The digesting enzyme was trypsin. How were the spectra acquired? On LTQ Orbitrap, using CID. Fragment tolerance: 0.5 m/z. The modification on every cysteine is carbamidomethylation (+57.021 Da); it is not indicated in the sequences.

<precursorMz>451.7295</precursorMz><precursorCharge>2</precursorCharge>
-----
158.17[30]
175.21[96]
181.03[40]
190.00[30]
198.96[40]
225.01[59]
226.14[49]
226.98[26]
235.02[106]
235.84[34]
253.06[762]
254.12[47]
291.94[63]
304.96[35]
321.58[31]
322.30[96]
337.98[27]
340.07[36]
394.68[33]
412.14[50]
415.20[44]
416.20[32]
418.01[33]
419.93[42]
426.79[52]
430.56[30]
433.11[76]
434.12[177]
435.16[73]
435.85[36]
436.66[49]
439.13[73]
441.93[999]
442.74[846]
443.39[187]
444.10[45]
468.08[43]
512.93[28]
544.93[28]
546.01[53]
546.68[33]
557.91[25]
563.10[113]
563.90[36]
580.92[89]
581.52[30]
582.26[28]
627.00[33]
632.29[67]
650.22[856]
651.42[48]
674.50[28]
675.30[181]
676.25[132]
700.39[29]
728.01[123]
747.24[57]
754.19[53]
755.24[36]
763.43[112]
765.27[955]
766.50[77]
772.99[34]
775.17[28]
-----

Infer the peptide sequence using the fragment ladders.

For precursor m/z 451.7295 and charge 2+: neutral mass 901.444 Da.

Reading the y ions from the C-terminus, with water plus a proton (19.018) as the start:
y1 175.21: +156.19 = R
y2 322.30: +147.09 = F
y(n) 650.22: +327.92 = an unassigned stretch
y(n) 765.27: +115.05 = D
Step from the final y ion to the whole peptide (MH+): 137.18 = H

b series from the N-terminal end, starting value H+ (1.007):
b2 253.06: +252.05 = a gap, perhaps D + H
b3 340.07: +87.01 = S
b4 468.08: +128.01 = K/Q
b5 580.92: +112.84 = L/I
b6 728.01: +147.09 = F
Last b -> MH+ - H2O (whole peptide): 156.43 = R

The assignment is HDSQLFR, and calculation gives its mass as 901.441 Da. These steps cannot tell L from I or K from Q.

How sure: very strong, 99%
Marked peaks: y1 = 175.21; a2 = 225.01; b2-H2O = 235.02; b2 = 253.06; y2 = 322.30; b3 = 340.07; b4 = 468.08; y4 or b5-H2O = 563.10; b5 = 580.92; y5-H2O = 632.29; y5 = 650.22; y5 iso1 = 651.42; b6 = 728.01; y6-H2O = 747.24; y6 = 765.27